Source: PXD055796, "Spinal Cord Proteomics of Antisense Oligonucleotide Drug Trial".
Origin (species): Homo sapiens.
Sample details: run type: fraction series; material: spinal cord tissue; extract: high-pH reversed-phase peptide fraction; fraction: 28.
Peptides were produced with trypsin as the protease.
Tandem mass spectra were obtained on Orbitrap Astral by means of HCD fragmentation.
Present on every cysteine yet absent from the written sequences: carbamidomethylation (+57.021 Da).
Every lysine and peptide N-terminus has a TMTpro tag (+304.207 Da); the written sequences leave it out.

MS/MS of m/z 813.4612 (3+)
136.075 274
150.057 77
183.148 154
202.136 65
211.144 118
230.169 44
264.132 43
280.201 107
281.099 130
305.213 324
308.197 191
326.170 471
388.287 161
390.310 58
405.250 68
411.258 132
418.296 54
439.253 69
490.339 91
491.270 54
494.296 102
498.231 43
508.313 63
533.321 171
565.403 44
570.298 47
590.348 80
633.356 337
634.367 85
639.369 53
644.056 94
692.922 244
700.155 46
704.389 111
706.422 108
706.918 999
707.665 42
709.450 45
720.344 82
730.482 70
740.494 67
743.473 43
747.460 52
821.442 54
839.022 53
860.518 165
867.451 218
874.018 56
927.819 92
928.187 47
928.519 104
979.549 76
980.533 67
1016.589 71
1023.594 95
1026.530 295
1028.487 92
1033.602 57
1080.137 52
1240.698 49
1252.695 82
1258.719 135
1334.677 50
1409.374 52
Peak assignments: 136.075 Y immonium; 150.057 y1; 281.099 y2; 305.213 whole tag; 308.197 internal-PPI; 326.170 internal-PLD; 405.250 internal-PPIP; 418.296 b1; 439.253 internal-IPLD; 533.321 b2; 570.298 internal-PLDLM; 590.348 b3; 633.356 internal-PPIPLD; 704.389 b4; 706.918 b7(2+); 709.450 internal-YLK; 740.494 internal-LKPP; 860.518 b10(2+); 867.451 b5; 980.533 b6; 1026.530 y9
Shortlist:
1) LDGNYLKPPIPLDLMM	0.99
Calculated mass: 2437.3610 Da
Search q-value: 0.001
Protein: Prolargin (PRELP, P51888)
Position in protein: 357-372
Protein's organism: Homo sapiens
Peptide ends: one end was not made by the enzyme
Order taken from the database: P8-I10, P11-L14